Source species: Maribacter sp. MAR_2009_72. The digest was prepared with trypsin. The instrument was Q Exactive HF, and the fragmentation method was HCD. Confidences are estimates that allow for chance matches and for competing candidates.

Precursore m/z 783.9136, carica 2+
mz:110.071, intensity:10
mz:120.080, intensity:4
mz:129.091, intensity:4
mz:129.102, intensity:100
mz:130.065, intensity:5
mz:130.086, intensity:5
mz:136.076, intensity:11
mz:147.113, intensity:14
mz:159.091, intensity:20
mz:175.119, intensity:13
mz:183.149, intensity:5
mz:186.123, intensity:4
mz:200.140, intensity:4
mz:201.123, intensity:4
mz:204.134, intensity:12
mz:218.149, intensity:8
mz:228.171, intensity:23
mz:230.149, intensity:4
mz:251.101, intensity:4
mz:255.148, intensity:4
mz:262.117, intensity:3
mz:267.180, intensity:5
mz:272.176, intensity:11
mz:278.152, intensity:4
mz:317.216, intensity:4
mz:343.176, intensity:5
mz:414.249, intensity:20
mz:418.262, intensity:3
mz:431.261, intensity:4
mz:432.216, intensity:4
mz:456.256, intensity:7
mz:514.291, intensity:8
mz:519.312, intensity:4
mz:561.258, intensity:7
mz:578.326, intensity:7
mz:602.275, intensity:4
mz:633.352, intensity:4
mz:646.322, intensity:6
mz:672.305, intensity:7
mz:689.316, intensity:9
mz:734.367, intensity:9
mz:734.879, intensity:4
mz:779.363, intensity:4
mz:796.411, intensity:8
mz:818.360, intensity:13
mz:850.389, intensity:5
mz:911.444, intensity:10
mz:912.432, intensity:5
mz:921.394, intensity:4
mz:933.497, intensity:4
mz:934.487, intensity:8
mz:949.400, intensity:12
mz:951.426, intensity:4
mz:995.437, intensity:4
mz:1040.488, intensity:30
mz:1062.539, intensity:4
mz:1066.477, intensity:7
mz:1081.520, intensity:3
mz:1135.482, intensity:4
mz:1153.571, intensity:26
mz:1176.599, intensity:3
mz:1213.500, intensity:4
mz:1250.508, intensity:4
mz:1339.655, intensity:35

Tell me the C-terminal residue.
K, lysine.

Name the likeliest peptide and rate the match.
{"VKWIEDYNTSIAK": "99%"}

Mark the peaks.
129.102  y1-H2O
130.086  y1-NH3
136.076  Y immonium
147.113  y1
159.091  W immonium
200.140  y2-H2O
201.123  y2-NH3
218.149  y2
228.171  b2
414.249  b3
418.262  y4
519.312  y5
633.352  y6
734.367  y12(2+)
796.411  y7
911.444  y8
1040.488  y9
1153.571  y10
1339.655  y11
Probably co-isolated: IGEVHDGAATM[Oxidation]DWMEQEQER, charge 3, m/z 783.34; its peaks: y1 175.119, y3 432.216, y4 561.258, y5 689.316, b8 779.363, y6 818.360, y7 949.400, y8 1135.482, y9 1250.508